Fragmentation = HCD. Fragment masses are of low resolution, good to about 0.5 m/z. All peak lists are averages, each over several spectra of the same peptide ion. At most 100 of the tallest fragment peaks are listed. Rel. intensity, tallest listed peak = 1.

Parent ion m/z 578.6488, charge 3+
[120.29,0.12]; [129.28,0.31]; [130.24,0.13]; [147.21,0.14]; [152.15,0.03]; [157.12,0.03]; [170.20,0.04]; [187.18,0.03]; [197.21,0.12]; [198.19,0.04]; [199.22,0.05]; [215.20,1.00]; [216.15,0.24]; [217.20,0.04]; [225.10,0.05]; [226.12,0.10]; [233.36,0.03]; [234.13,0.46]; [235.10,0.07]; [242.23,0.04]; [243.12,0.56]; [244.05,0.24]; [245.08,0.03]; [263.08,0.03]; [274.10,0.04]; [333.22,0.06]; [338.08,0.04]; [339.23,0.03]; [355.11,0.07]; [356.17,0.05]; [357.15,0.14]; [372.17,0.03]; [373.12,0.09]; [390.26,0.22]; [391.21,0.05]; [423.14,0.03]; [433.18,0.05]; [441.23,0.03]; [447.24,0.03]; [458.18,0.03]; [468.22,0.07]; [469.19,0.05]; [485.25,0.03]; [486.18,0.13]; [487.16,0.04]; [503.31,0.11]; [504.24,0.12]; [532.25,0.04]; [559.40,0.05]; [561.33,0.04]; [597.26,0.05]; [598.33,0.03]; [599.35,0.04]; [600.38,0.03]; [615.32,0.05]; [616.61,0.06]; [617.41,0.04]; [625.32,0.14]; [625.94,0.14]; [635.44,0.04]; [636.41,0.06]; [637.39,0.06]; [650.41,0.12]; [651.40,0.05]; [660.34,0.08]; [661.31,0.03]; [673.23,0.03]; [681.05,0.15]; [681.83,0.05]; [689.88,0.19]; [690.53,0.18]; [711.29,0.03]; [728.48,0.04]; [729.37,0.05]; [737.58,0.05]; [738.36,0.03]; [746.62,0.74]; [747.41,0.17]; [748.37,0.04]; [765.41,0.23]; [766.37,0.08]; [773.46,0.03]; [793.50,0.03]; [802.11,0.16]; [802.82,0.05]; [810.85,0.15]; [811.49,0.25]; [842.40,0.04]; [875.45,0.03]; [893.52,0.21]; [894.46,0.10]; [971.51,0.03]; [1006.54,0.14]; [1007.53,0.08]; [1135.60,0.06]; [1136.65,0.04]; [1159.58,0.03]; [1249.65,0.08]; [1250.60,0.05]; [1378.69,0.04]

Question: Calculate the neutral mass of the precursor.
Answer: 1732.925 Da. Working: subtract the proton mass 1.00728 from the m/z, then multiply by 3.

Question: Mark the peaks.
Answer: y1+ 147.21, y2+ 234.13, y3+ 333.22, y4+ 390.26, y5+ 503.31, y6+ 650.41, y7+ 765.41, y8+ 893.52, y8++ 447.24, y9+ 1006.54, y9++ 504.24, y10+ 1135.60, y11+ 1249.65, y11++ 625.32, y12+ 1378.69, y12++ 689.88, y13++ 746.62, y14++ 810.85, b2+ 243.12, b5+ 599.35, b6+ 728.48, y8-H2O+ 875.45, y12-H2O++ 681.05, y14-H2O++ 802.11, b2-H2O+ 225.10, b2-NH3+ 226.12, b6-NH3+ 711.29, a2+ 215.20, y4+ isotope 391.21, y6+ isotope 651.40, y7+ isotope 766.37, y8+ isotope 894.46, y9+ isotope 1007.53, y10+ isotope 1136.65, y11+ isotope 1250.60

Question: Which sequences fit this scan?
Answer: LEIENELKDFLGVSK
Assignment confidence: 99%

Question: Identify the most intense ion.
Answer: Peak at m/z 215.20, assigned a2+: the first 2 residues (LE), charge 1+, minus CO.

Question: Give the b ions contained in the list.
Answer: b2, b5 and b6.